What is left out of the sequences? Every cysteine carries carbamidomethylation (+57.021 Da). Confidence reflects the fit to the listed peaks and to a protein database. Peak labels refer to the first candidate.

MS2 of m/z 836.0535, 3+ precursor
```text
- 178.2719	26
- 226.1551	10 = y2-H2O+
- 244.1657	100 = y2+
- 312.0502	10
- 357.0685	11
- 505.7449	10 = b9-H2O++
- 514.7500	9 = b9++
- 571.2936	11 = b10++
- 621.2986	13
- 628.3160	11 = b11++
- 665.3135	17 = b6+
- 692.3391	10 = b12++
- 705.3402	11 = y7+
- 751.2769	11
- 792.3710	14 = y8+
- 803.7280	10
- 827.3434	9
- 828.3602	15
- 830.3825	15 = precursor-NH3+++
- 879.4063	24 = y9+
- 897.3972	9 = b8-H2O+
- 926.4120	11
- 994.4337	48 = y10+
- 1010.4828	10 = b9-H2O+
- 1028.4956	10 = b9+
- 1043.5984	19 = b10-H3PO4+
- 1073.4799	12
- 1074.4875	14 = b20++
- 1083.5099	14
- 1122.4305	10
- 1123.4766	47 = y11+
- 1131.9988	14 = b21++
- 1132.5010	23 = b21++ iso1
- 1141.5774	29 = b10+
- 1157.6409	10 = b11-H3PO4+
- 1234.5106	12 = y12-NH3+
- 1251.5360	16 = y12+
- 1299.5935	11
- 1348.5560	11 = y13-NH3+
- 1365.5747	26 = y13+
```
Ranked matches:
- RKGS(+79.97)GVYSLLNQEDSSTSSADPK [95%]
PTMs: phosphorylation on S4; Chemical formula: C100H165N30O43P; Calculated mass: 2505.1384 Da; Matched intensity: 77%; Measured neutral mass: 2505.139 Da

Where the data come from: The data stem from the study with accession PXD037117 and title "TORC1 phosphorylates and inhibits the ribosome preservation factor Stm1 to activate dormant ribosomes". Species in the dataset: Saccharomyces cerevisiae and Homo sapiens. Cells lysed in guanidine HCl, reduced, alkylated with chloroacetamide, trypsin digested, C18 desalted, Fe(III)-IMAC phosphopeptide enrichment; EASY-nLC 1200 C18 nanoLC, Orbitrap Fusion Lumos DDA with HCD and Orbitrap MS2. Conditions of this sample: extract: phosphopeptides (Fe(III)-IMAC enrichment). The spectra were recorded on Orbitrap Fusion Lumos.